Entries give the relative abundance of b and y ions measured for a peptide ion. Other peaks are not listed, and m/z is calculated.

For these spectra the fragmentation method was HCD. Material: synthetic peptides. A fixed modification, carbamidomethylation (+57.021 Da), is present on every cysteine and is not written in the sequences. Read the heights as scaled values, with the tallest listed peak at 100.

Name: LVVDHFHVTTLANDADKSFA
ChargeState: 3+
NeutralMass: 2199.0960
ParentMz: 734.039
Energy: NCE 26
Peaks
213.160(68) b2; 237.123(30) y2; 312.228(5) b3; 324.155(5) y3; 424.724(47) b7++; 427.255(8) b4; 434.196(4) y8++; 452.250(18) y4; 469.714(6) y9++; 474.259(53) b8++;
524.782(62) b9++; 526.256(5) y10++; 564.314(9) b5; 567.277(22) y5; 575.306(96) b10++; 576.780(5) y11++; 631.848(53) b11++; 638.314(36) y6; 667.367(100) b12++; 711.382(12) b6;
724.388(32) b13++; 745.368(8) y14++; 753.341(34) y7; 781.902(43) b14++; 817.420(19) b15++; 818.902(6) y15++; 848.441(34) b7; 867.384(96) y8; 874.934(25) b16++; 887.431(17) y16++;
938.421(88) y9; 938.981(14) b17++; 944.945(22) y17++; 947.510(23) b8; 982.497(49) b18++; 994.479(73) y18++; 1048.557(5) b9; 1051.505(22) y10; 1056.031(13) b19++; 1149.605(8) b10;
1152.553(22) y11; 1253.601(18) y12; 1333.726(5) b12
END

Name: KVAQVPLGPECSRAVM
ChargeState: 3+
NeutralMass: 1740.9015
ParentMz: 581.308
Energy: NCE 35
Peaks
150.058(36) y1; 214.137(2) b4++; 228.171(3) b2; 249.127(6) y2; 263.671(3) b5++; 299.208(2) b3; 312.197(22) b6++; 427.266(15) b4; 475.215(52) y8++; 476.265(3) y4;
503.726(9) y9++; 526.335(100) b5; 563.297(21) y5; 608.794(12) y11++; 623.388(6) b6; 658.328(3) y12++; 711.880(3) b13++; 723.328(51) y6; 736.472(16) b7; 747.398(9) b14++;
793.493(23) b8; 796.932(4) b15++; 852.370(33) y7; 949.423(25) y8; 1006.444(36) y9; 1119.529(6) y10; 1216.581(3) y11
END

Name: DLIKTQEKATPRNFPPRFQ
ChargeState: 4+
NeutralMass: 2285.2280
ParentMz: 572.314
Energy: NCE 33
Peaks
147.076(98) y1; 229.118(58) b2; 294.145(6) y2; 322.679(4) y5++; 342.202(8) b3; 461.265(4) b12+++; 486.937(4) y12+++; 499.279(4) b13+++; 529.951(4) y13+++; 531.286(2) y8++;
547.299(12) y4; 548.302(6) b14+++; 572.637(37) y14+++; 579.812(17) y9++; 606.320(42) y15+++; 630.336(21) y10++; 644.352(21) y5; 649.018(100) y16+++; 665.854(62) y11++; 686.713(87) y17+++;
699.404(4) b6; 714.060(6) b18+++; 724.408(2) y18+++; 729.902(21) y12++; 794.423(19) y13++; 828.446(4) b7; 858.452(13) y14++; 908.976(33) y15++
END

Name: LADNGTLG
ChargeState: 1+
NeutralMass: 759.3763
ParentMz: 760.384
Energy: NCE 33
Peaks
185.128(94) b2; 189.123(47) y2; 290.171(17) y3; 300.155(100) b3; 414.198(58) b4; 471.220(78) b5; 572.267(94) b6; 685.352(28) b7
END

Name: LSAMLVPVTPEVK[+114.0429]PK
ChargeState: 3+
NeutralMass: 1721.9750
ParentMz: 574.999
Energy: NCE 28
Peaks
147.113(1) y1; 201.123(12) b2; 244.166(6) y2; 272.160(3) b3; 403.201(14) b4; 486.303(7) y3; 516.285(12) b5; 554.822(35) y9++; 585.372(12) y4; 604.356(7) y10++;
615.353(28) b6; 712.406(11) b7; 714.414(10) y5; 811.467(100) y6; 912.515(23) y7; 1011.583(3) y8; 1108.636(26) y9; 1207.704(1) y10
END

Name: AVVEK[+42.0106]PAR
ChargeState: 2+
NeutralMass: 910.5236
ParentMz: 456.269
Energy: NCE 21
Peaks
171.113(37) b2; 175.119(1) y1; 257.161(1) y4++; 270.181(11) b3; 321.682(3) y5++; 343.209(20) y3; 371.216(100) y6++; 420.751(7) y7++; 513.314(20) y4; 569.329(5) b5;
642.357(45) y5; 741.425(70) y6
END

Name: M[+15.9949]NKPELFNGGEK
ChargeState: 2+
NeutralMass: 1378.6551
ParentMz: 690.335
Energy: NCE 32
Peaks
147.113(8) y1; 262.086(18) b2; 276.155(3) y2; 333.177(3) y3; 487.233(3) b4; 495.748(6) y9++; 504.241(8) y5; 559.796(10) y10++; 616.817(2) y11++; 651.310(11) y6;
729.360(2) b6; 764.394(10) y7; 876.428(1) b7; 893.436(5) y8; 990.489(100) y9; 1104.514(1) b10; 1118.584(7) y10; 1233.557(1) b11
END

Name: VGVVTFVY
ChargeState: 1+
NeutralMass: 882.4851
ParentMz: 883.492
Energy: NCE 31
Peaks
157.097(9) b2; 182.081(4) y1; 256.166(100) b3; 281.150(34) y2; 355.234(29) b4; 428.218(3) y3; 456.282(19) b5; 529.266(3) y4; 603.350(65) b6; 702.419(8) b7
END

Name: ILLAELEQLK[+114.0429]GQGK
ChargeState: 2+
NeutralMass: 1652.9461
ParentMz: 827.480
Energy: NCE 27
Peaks
147.113(14) y1; 204.134(37) y2; 227.175(82) b2; 340.259(49) b3; 389.214(93) y4; 411.297(19) b4; 540.339(41) b5; 622.336(14) y10++; 631.352(55) y5; 653.423(28) b6;
657.854(40) y11++; 714.396(85) y12++; 744.436(33) y6; 770.938(36) y13++; 782.466(20) b7; 872.495(37) y7; 910.524(28) b8; 1001.537(100) y8; 1023.608(28) b9; 1114.621(90) y9;
1243.664(72) y10; 1265.746(28) b10; 1314.701(78) y11; 1427.785(39) y12; 1450.826(13) b12
END

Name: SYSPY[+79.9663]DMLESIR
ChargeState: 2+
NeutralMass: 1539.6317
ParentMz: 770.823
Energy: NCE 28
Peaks
175.119(4) y1; 251.103(12) b2; 338.135(5) b3; 375.235(7) y3; 504.278(5) y4; 602.259(100) y9++; 617.362(5) y5; 645.775(45) y10++; 748.402(5) y6; 863.429(4) y7;
1106.459(4) y8; 1203.512(18) y9; 1290.544(6) y10
END

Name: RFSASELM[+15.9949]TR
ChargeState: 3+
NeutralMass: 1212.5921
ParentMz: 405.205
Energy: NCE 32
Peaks
175.119(50) y1; 212.105(2) y3++; 268.647(11) y4++; 275.143(2) b5++; 276.167(54) y2; 304.177(23) b2; 391.209(73) b3; 423.202(98) y3; 462.246(100) b4; 536.286(70) y4;
549.278(53) b5; 665.329(16) y5; 678.321(81) b6; 752.361(6) y6; 791.405(5) b7
END

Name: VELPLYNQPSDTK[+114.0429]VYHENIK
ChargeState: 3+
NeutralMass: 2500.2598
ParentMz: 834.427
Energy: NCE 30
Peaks
147.113(9) y1; 229.118(100) b2; 342.202(8) b3; 374.240(7) y3; 402.206(4) y6++; 439.255(7) b4; 503.282(10) y4; 623.333(7) y9++; 640.341(15) y5; 724.362(5) y11++;
772.889(60) y12++; 803.405(19) y6; 836.918(5) y13++; 893.940(29) y14++; 902.473(12) y7; 975.471(50) y15++; 1032.013(14) y16++; 1080.540(86) y17++; 1137.082(8) y18++; 1245.659(5) y9;
1544.770(29) y12; 1786.872(5) y14
END

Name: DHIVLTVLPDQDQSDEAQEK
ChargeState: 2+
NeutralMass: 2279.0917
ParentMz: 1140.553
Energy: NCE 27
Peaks
253.093(32) b2; 366.177(49) b3; 465.246(43) b4; 475.251(6) y4; 578.330(36) b5; 604.294(6) y5; 679.377(21) b6; 719.321(3) y6; 778.446(23) b7; 806.353(3) y7;
891.530(49) b8; 934.411(6) y8; 1049.438(3) y9; 1177.497(5) y10; 1292.524(3) y11; 1346.695(3) b12; 1389.576(100) y12; 1502.661(41) y13; 1601.729(13) y14; 1702.777(18) y15;
1815.861(15) y16; 1914.929(7) y17
END

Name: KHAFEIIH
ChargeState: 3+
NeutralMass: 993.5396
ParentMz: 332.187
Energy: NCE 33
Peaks
156.077(100) y1; 266.161(6) b2; 269.161(22) y2; 337.198(5) b3; 382.245(4) y3; 511.287(3) y4; 613.309(1) b5
END